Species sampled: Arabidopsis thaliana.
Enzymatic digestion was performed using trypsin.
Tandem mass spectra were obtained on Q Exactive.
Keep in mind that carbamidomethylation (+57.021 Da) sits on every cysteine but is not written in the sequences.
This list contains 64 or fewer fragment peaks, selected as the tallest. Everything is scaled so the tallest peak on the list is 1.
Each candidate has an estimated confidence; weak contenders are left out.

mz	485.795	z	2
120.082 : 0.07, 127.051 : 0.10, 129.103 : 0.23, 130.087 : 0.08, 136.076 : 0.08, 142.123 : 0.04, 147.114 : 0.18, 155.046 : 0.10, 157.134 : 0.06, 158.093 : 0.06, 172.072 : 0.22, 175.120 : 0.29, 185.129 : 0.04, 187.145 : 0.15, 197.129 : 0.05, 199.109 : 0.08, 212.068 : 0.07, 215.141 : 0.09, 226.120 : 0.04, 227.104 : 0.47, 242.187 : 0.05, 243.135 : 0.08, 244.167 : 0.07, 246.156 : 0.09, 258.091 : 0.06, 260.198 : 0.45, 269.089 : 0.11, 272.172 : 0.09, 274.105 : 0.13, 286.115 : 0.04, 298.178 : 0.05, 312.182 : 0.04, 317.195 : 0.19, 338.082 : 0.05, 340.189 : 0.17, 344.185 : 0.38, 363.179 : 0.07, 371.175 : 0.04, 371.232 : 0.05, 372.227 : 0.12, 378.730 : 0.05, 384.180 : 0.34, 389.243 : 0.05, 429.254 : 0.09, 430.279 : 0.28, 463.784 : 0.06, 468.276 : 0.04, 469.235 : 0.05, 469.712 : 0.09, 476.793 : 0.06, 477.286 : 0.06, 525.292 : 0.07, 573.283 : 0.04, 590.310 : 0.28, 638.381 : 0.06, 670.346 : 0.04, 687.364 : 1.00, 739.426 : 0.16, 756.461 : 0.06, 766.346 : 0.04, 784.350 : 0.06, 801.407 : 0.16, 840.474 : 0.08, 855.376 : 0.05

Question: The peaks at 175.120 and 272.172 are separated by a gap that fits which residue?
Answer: For a gap of 97.052, the match is proline (P), with residue mass 97.053.

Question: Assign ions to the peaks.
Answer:
y(1) +R: 175.120
y(2) +P: 272.172
y(6): 756.461
y(6)++: 378.730
y(7)++ +T: 429.254
b(2) +LT: 215.141
y(1)-NH3: 158.093
y(4)-NH3: 525.292
y(5)-NH3: 638.381
y(6)-NH3: 739.426
y(7)-NH3: 840.474
b(2)-H2O: 197.129
b(3)-H2O: 298.178
a(2): 187.145
parent-H2O++: 476.793
parent-NH3++: 477.286

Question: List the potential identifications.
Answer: LTTLNRPR [confident, 98%]